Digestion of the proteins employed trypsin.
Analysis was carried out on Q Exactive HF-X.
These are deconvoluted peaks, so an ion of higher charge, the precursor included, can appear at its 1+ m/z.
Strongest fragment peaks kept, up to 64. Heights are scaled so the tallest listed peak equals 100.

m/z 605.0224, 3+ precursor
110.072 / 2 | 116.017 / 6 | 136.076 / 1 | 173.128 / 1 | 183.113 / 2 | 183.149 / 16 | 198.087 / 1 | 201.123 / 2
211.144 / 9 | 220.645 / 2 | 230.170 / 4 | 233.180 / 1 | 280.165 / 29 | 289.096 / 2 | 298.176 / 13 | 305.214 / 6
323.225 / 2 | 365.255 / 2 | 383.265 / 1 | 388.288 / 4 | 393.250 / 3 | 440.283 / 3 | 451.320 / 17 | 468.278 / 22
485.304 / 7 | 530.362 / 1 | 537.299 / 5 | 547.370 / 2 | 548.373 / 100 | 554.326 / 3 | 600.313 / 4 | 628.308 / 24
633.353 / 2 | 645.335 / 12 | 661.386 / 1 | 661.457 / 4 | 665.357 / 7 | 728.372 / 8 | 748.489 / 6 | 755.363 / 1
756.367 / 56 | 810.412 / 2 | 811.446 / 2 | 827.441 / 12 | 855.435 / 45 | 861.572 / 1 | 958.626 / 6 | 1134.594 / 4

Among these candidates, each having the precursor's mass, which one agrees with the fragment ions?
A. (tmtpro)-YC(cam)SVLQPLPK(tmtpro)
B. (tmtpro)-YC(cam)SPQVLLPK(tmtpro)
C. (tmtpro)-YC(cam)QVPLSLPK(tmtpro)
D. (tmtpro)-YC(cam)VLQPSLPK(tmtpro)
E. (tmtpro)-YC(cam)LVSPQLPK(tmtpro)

Answer: C
For the b and y ions, the match counts are 5 for A, 5 for B, 10 for C, 6 for D and 5 for E.

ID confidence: confident, 99%
Peak annotations: 548.37 y2, 756.37 b3, 855.44 b4, 280.17 int PLS-H2O, 628.31 b2, 468.28 b1, 451.32 y1, 183.15 int PL-CO, 298.18 int PLS, 827.44 a4, 211.14 int PL, 728.37 a3, 305.21 intact tag, 748.49 y4, 958.63 y6, 600.31 a2, 1134.59 b7-H2O, 661.46 y3, 440.28 a1, 289.10 int C(cam)Q, 183.11 int LS-H2O, 201.12 int LS, 861.57 y5, 173.13 int LS-CO, 530.36 y2-H2O, 136.08 imm(Y)